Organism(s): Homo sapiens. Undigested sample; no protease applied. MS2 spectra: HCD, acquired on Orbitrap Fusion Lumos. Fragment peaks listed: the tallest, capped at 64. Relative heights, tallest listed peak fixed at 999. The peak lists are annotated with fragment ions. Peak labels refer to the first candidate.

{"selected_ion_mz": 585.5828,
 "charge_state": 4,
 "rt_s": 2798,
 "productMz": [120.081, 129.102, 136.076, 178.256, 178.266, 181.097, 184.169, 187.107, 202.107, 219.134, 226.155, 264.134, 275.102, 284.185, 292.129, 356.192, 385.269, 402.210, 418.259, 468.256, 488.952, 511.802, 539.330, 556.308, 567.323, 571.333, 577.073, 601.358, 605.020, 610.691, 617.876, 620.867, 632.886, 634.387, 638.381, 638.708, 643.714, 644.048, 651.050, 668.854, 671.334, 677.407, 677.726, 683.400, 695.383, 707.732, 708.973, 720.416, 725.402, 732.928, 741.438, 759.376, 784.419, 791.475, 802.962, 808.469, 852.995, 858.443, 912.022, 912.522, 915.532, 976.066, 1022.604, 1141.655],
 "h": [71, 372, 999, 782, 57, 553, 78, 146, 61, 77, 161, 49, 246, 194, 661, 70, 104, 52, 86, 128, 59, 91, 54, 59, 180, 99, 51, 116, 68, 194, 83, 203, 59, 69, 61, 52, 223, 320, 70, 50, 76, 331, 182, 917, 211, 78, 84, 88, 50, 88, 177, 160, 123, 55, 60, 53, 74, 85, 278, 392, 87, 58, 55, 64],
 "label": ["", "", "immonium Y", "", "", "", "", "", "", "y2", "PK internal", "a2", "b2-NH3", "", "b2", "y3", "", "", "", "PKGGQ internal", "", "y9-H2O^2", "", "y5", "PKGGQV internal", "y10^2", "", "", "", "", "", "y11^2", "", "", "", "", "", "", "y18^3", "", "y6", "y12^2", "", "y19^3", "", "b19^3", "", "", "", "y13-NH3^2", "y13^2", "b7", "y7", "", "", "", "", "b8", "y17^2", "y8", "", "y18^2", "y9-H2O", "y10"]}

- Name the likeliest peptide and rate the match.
  YQPKGGQVQIVTKKIDLSHVT 0.99

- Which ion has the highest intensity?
  m/z 136.076 is immonium Y: the immonium ion of tyrosine.

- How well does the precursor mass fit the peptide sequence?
  Calculation gives m/z 585.5825, hence an error of +0.5 ppm.

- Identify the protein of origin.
  Microtubule-associated protein 2 (MAP2, P11137), residues 1685 to 1705.

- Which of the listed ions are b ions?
  b2, b7, b8 and b19.